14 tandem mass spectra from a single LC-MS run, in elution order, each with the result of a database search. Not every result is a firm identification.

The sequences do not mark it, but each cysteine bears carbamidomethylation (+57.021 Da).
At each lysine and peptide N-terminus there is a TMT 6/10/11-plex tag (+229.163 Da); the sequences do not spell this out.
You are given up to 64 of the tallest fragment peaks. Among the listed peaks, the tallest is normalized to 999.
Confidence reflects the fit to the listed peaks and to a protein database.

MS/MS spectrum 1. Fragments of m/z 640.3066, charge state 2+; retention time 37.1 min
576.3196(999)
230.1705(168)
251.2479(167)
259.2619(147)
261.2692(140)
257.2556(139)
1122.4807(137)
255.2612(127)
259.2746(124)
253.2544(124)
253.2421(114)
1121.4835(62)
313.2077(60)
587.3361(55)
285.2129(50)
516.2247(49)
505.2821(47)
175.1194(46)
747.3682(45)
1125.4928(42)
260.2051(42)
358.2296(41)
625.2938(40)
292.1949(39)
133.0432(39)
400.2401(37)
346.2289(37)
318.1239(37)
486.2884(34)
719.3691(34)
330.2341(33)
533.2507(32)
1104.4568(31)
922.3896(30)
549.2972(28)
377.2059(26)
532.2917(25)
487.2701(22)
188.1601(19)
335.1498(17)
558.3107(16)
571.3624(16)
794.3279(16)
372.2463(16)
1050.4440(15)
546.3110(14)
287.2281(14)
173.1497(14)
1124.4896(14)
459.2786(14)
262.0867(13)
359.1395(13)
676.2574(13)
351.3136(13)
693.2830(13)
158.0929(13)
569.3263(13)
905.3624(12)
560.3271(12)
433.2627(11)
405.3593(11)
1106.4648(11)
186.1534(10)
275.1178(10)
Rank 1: QQTCPTCR (strong, 90%)
Modifications: only the fixed ones
Backbone bonds with an ion: 6 of 7
Order not fixed by the main ion series: P5-T6
Ions assigned:
ion	m/z
y1	175.1194
y2	335.1498
y4	533.2507
y5	693.2830
y6	794.3279
y7	922.3896
b1	358.2296
b2	486.2884
b3	587.3361
b4	747.3682
y1-17	158.0929
y2-17	318.1239
y4-17	516.2247
y5-17	676.2574
y7-17	905.3624
b3-18	569.3263
a1	330.2341
a4	719.3691
immonium C(cam)	133.0432
whole tag	230.1705

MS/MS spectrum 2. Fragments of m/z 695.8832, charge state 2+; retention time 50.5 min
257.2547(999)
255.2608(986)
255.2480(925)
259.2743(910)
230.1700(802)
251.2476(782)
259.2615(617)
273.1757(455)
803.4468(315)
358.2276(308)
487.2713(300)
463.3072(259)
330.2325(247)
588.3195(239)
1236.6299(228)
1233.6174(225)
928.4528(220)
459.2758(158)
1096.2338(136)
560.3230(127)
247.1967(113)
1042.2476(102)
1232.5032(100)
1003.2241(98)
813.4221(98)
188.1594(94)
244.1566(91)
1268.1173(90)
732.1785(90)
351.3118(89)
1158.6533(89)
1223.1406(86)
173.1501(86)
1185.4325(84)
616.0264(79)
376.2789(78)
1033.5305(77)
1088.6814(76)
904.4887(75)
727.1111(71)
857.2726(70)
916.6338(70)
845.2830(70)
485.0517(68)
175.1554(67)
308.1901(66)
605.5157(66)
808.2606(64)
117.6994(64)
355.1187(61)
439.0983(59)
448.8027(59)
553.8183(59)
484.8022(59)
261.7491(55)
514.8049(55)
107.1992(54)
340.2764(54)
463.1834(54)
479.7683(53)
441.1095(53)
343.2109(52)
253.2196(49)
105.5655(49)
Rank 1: QETPQDKS (strong, 95%)
Modifications: only the fixed ones
Backbone bonds with an ion: 5 of 7
Order not fixed by the main ion series: P4-Q5, K7-S8
Ions assigned:
ion	m/z
y2	463.3072
y5	803.4468
y6	904.4887
y7	1033.5305
b1	358.2276
b2	487.2713
b3	588.3195
b5	813.4221
b6	928.4528
a1	330.2325
a2	459.2758
a3	560.3230
whole tag	230.1700

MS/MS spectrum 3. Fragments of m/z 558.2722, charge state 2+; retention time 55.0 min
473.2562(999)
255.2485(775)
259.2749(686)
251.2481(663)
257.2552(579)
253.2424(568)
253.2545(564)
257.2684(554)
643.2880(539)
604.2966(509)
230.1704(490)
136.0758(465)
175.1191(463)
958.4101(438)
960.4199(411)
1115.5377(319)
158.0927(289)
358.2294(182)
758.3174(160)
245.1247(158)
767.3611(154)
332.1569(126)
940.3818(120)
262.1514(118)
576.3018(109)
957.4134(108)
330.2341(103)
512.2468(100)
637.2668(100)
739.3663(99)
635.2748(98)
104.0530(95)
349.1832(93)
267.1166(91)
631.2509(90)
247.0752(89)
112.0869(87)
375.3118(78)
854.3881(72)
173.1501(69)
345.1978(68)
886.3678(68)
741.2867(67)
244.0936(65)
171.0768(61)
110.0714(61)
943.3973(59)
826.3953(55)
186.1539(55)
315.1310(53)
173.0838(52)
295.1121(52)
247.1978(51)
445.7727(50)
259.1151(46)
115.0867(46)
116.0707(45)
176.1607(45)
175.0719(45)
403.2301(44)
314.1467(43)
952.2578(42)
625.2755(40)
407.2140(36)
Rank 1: QDMYSSR (very strong, 99%)
Modifications: only the fixed ones
Backbone bonds with an ion: 6 of 6
Order not fixed by the main ion series: none
Ions assigned:
ion	m/z
y1	175.1191
y2	262.1514
y3	349.1832
y4	512.2468
y5	643.2880
y6	758.3174
b1	358.2294
b2	473.2562
b3	604.2966
b4	767.3611
b5	854.3881
y1-17	158.0927
y2-17	245.1247
y3-17	332.1569
y5-18	625.2755
y6-17	741.2867
a1	330.2341
a3	576.3018
a4	739.3663
a5	826.3953
prec	1115.5377
immonium M	104.0530
immonium R-17	112.0869
immonium Y	136.0758
whole tag	230.1704

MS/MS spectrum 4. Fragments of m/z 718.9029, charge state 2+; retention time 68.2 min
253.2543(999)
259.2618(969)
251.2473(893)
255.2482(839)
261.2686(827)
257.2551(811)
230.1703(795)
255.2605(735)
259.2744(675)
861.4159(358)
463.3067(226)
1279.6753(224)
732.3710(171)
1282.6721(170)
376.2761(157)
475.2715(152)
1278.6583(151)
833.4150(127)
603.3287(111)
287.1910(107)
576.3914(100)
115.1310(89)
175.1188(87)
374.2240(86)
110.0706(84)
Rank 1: GSTQEEISK (strong, 90%)
Modifications: only the fixed ones
Backbone bonds with an ion: 8 of 8
Order not fixed by the main ion series: none
Ions assigned:
ion	m/z
y1	376.2761
y2	463.3067
y3	576.3914
b1	287.1910
b2	374.2240
b3	475.2715
b4	603.3287
b5	732.3710
b6	861.4159
a6	833.4150
whole tag	230.1703

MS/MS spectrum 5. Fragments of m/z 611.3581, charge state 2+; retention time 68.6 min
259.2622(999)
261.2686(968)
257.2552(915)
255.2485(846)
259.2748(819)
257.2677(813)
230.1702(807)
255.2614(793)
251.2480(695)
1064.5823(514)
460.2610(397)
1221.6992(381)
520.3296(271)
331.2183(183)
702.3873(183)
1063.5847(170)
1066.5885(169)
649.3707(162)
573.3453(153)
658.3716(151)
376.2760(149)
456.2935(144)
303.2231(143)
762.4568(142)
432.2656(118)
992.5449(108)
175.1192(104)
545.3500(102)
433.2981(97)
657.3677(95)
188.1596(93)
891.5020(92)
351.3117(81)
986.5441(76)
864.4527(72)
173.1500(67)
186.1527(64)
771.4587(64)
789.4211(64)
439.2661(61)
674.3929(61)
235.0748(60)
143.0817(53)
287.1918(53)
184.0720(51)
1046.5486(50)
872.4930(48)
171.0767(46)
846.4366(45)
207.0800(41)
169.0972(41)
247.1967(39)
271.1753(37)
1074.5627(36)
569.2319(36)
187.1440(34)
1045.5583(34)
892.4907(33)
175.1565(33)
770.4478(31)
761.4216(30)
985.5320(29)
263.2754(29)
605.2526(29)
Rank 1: TEIESGK (weak, 50%) / TIEESGK (very weak, 20%)
These differ by one swap of neighbours.
Ions assigned, taking the likeliest candidate:
ion	m/z
y1	376.2760
y2	433.2981
y3	520.3296
y4	649.3707
y5	762.4568
y6	891.5020
b1	331.2183
b2	460.2610
b3	573.3453
b4	702.3873
b5	789.4211
b6	846.4366
a1	303.2231
a2	432.2656
a3	545.3500
a4	674.3929
a5	761.4216
whole tag	230.1702

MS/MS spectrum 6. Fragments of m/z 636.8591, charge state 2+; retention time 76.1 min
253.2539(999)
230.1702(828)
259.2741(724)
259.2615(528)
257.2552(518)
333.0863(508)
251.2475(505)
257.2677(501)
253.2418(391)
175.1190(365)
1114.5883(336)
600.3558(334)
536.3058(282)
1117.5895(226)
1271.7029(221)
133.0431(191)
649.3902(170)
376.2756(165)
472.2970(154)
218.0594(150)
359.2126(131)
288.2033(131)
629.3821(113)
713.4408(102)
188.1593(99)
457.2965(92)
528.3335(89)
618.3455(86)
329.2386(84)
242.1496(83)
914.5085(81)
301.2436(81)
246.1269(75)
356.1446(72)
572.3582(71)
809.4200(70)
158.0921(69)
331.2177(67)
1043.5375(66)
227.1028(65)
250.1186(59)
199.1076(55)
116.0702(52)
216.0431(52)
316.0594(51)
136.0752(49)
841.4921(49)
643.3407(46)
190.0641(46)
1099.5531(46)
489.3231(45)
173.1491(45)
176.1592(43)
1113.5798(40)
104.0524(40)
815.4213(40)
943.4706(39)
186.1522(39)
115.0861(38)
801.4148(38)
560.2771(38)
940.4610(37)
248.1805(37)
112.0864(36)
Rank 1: ELQIQQER (strong, 90%)
Modifications: only the fixed ones
Backbone bonds with an ion: 6 of 7
Order not fixed by the main ion series: Q6-E7
Ions assigned:
ion	m/z
y1	175.1190
y4	560.2771
y6	801.4148
y7	914.5085
b1	359.2126
b2	472.2970
b3	600.3558
b4	713.4408
b5	841.4921
y1-17	158.0921
a1	331.2177
a3	572.3582
immonium R-17	112.0864
whole tag	230.1702

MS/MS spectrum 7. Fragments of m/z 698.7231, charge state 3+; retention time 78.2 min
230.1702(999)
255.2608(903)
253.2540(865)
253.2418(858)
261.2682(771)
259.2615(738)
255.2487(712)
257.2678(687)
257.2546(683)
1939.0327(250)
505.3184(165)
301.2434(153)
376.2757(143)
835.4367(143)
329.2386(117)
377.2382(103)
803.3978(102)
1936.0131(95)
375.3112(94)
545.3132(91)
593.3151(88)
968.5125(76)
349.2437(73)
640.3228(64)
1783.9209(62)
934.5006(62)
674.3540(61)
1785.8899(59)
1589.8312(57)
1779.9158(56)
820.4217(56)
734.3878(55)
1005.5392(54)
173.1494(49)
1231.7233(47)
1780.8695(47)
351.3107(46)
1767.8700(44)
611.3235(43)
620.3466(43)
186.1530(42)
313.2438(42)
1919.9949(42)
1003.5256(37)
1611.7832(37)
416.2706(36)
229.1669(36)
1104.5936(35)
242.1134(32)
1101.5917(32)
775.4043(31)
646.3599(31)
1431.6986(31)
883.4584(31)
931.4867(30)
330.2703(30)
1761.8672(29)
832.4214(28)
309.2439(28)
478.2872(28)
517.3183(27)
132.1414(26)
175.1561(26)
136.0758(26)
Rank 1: VSEEEKVTNDEK (strong, 90%)
Modifications: only the fixed ones
Backbone bonds with an ion: 11 of 11
Order not fixed by the main ion series: none
Ions assigned:
ion	m/z
y1	376.2757
y2	505.3184
y3	620.3466
y4	734.3878
y5	835.4367
y6	934.5006
y11^2	883.4584
b1	329.2386
b2	416.2706
b3	545.3132
b4	674.3540
b5	803.3978
b10	1589.8312
a1	301.2434
a3	517.3183
a4	646.3599
a5	775.4043
whole tag	230.1702

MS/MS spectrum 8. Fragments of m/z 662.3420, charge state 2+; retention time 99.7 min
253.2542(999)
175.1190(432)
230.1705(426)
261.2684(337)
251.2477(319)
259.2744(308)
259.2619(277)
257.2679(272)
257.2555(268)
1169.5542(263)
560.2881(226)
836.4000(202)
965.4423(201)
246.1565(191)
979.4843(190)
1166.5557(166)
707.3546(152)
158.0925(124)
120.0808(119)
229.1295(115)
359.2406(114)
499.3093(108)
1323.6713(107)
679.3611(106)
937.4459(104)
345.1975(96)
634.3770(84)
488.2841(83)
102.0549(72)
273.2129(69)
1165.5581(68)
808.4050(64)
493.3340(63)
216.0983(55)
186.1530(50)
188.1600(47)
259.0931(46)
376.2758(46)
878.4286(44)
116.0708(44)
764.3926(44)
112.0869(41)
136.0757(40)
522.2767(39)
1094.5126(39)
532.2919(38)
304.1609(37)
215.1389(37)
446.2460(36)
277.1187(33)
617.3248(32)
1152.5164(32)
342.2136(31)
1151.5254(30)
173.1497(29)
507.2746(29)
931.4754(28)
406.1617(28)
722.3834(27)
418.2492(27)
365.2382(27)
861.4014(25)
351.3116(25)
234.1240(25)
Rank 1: DTNFEELAR (very strong, 99%)
Modifications: only the fixed ones
Backbone bonds with an ion: 8 of 8
Order not fixed by the main ion series: none
Ions assigned:
ion	m/z
y1	175.1190
y2	246.1565
y3	359.2406
y4	488.2841
y5	617.3248
y6	764.3926
y8	979.4843
b1	345.1975
b2	446.2460
b3	560.2881
b4	707.3546
b5	836.4000
b6	965.4423
y1-17	158.0925
y2-17	229.1295
y3-17	342.2136
a2	418.2492
a3	532.2919
a4	679.3611
a5	808.4050
a6	937.4459
prec	1323.6713
int(FEE)	406.1617
immonium E	102.0549
immonium R-17	112.0869
immonium F	120.0808
whole tag	230.1705

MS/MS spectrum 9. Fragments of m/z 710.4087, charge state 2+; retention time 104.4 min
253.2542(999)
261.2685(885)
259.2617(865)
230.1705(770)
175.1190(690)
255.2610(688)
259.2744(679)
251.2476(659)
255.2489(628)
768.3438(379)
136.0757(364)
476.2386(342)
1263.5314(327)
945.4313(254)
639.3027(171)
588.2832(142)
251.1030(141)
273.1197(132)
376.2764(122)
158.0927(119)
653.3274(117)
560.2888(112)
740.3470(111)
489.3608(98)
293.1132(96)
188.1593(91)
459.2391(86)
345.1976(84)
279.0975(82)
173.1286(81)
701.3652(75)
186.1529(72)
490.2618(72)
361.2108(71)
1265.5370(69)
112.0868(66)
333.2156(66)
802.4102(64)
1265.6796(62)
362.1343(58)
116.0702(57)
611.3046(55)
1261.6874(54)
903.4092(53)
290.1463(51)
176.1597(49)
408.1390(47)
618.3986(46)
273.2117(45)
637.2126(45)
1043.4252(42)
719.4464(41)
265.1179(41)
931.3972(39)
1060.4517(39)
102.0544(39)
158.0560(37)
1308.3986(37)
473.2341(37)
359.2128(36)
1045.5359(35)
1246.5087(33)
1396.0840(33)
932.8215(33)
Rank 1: DNELTELK (strong, 90%)
Modifications: only the fixed ones
Backbone bonds with an ion: 7 of 7
Order not fixed by the main ion series: none
Ions assigned:
ion	m/z
y1	376.2764
y2	489.3608
y3	618.3986
y4	719.4464
b1	345.1976
b2	459.2391
b3	588.2832
b4	701.3652
b5	802.4102
a3	560.2888
immonium E	102.0544
whole tag	230.1705
Probable co-eluting peptide: MDYEYSIDR/2 at m/z 710.84, with y1 175.1190, y2 290.1463, b2 476.2386, y4 490.2618, b3 639.3027, y5 653.3274, b4 768.3438, y7 945.4313, y8 1060.4517

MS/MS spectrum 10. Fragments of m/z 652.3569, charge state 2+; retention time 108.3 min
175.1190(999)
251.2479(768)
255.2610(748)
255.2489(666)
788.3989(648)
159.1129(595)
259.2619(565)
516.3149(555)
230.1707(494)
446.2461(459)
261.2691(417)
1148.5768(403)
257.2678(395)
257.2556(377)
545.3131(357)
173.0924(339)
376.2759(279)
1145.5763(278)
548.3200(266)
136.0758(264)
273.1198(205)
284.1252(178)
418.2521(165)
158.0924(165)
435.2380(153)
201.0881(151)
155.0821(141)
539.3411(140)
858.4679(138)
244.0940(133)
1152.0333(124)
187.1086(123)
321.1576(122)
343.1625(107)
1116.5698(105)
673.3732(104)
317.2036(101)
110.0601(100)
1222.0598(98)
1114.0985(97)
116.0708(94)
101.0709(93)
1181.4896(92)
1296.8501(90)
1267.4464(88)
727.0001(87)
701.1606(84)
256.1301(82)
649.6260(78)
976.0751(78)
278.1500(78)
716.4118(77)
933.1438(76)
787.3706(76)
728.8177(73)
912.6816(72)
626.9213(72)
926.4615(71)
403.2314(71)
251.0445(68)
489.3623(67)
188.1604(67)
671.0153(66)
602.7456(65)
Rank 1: SEVQDILDR (very strong, 99%)
Modifications: only the fixed ones
Backbone bonds with an ion: 7 of 8
Order not fixed by the main ion series: L7-D8
Ions assigned:
ion	m/z
y1	175.1190
y3	403.2314
y4	516.3149
y7	858.4679
b1	317.2036
b2	446.2461
b3	545.3131
b4	673.3732
b5	788.3989
y1-17	158.0924
y2-17	273.1198
a2	418.2521
int(VQD)	343.1625
immonium Q	101.0709
whole tag	230.1707

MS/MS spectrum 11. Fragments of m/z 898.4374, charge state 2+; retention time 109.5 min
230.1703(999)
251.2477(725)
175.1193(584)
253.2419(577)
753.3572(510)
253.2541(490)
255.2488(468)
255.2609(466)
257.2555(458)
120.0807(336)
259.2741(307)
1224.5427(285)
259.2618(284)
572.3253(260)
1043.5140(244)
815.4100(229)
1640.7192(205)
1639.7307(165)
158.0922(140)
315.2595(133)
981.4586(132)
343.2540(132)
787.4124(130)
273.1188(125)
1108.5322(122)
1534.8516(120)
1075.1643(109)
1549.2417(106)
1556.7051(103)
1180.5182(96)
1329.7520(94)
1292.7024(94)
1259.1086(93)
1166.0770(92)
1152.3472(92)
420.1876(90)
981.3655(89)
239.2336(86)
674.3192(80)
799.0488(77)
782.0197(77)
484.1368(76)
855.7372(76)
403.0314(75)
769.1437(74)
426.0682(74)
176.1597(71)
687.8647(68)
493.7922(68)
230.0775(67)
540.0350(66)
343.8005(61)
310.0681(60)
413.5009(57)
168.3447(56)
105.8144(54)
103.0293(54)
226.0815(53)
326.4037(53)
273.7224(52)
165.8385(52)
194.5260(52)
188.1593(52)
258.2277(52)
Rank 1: LNDNEIDASGTFDR (strong, 90%)
Modifications: only the fixed ones
Backbone bonds with an ion: 5 of 13
Order not fixed by the main ion series: N2-D3, N4-E5, I6-D7, A8-D13
Ions assigned:
ion	m/z
y1	175.1193
y7	753.3572
y9	981.4586
y11	1224.5427
b1	343.2540
b3	572.3253
b5	815.4100
b7	1043.5140
y1-17	158.0922
y2-17	273.1188
y3-17	420.1876
a1	315.2595
a5	787.4124
immonium F	120.0807
whole tag	230.1703

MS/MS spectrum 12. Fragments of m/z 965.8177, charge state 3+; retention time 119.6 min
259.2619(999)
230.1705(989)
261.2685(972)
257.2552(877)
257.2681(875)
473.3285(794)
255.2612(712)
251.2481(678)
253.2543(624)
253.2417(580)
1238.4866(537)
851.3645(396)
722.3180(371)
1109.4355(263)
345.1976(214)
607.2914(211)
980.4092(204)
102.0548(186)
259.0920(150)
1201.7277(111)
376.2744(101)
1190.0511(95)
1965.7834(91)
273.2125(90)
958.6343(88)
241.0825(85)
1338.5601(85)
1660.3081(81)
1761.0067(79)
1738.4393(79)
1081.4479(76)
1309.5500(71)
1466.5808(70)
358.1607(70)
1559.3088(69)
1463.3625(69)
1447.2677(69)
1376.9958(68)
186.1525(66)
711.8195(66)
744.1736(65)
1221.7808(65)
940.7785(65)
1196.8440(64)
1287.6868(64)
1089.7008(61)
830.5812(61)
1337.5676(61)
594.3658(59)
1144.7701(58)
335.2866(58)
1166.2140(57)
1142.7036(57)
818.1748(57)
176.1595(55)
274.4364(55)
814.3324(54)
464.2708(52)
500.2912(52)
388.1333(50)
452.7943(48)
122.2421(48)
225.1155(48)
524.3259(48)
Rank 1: DFDDEEEEVEEVDQQKPK (very strong, 99%)
Modifications: only the fixed ones
Backbone bonds with an ion: 14 of 17
Order not fixed by the main ion series: F2-D3, E11-V12, D13-Q14
Ions assigned:
ion	m/z
y1	376.2744
y2	473.3285
y3	830.5812
y4	958.6343
y6	1201.7277
b1	345.1976
b3	607.2914
b4	722.3180
b5	851.3645
b6	980.4092
b7	1109.4355
b8	1238.4866
b9	1337.5676
b10	1466.5808
a2	464.2708
a7	1081.4479
int(EEV)	358.1607
int(EEE)	388.1333
immonium E	102.0548
whole tag	230.1705
b9 isotope	1338.5601

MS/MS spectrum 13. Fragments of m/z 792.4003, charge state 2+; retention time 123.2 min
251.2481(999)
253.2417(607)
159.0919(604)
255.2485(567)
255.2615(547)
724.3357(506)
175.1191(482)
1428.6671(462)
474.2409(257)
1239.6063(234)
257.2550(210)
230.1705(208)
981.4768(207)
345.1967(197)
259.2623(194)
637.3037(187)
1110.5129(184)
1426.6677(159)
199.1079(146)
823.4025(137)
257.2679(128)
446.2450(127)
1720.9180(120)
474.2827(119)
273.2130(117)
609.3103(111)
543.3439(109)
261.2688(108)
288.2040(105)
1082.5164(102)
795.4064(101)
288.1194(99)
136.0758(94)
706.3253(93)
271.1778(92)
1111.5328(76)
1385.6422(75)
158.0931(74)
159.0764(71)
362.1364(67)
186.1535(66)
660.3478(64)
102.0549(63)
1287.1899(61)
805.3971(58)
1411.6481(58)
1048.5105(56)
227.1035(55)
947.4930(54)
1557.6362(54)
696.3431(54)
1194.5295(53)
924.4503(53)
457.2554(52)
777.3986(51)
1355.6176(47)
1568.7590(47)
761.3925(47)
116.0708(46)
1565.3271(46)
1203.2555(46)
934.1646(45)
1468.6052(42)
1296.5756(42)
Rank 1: DEYSVTGEWIR (very strong, 99%)
Modifications: only the fixed ones
Backbone bonds with an ion: 10 of 10
Order not fixed by the main ion series: none
Ions assigned:
ion	m/z
y1	175.1191
y2	288.2040
y3	474.2827
y5	660.3478
y6	761.3925
y8	947.4930
y10	1239.6063
b1	345.1967
b2	474.2409
b3	637.3037
b4	724.3357
b5	823.4025
b6	924.4503
b7	981.4768
b8	1110.5129
y1-17	158.0931
y2-17	271.1778
y3-17	457.2554
b4-18	706.3253
b5-18	805.3971
a2	446.2450
a3	609.3103
a4	696.3431
a5	795.4064
a8	1082.5164
int(TG)	159.0764
int(TGE)	288.1194
immonium E	102.0549
immonium Y	136.0758
immonium W	159.0919
whole tag	230.1705

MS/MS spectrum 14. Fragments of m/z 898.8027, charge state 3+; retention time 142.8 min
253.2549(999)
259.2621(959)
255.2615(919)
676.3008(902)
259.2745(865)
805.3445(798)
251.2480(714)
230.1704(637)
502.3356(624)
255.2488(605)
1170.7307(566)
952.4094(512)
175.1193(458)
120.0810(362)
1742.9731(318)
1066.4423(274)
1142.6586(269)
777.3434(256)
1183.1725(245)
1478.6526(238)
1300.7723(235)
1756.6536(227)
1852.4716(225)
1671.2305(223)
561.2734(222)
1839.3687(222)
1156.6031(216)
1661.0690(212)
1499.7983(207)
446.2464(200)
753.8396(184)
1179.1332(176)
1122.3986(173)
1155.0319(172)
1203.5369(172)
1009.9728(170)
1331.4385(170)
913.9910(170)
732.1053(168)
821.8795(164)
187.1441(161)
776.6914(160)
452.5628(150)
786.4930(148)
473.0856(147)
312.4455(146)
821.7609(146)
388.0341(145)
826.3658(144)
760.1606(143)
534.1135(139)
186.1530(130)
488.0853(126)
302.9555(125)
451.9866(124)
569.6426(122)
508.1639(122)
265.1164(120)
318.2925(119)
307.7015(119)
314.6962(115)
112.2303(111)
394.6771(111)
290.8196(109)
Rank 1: TDDDEFNTLDEPVKDTILR (very strong, 99%)
Modifications: only the fixed ones
Backbone bonds with an ion: 9 of 18
Order not fixed by the main ion series: T1-D2, T8-E11, P12-D15, T16-L18
Ions assigned:
ion	m/z
y1	175.1193
y4	502.3356
y8	1170.7307
y13	1742.9731
b2	446.2464
b3	561.2734
b4	676.3008
b5	805.3445
b6	952.4094
b7	1066.4423
a5	777.3434
immonium F	120.0810
whole tag	230.1704

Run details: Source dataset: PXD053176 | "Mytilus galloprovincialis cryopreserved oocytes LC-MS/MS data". Sample from Mytilus galloprovincialis. Sample details: material: oocytes; multiplexed conditions: seawater control, DMSO 1.5 M, ethylene glycol 1.5 M, each cryoprotectant with flash freezing or monitored slow freezing; fraction: 2. The enzyme used for digestion was trypsin. The mass spectrometer was LTQ Orbitrap Elite.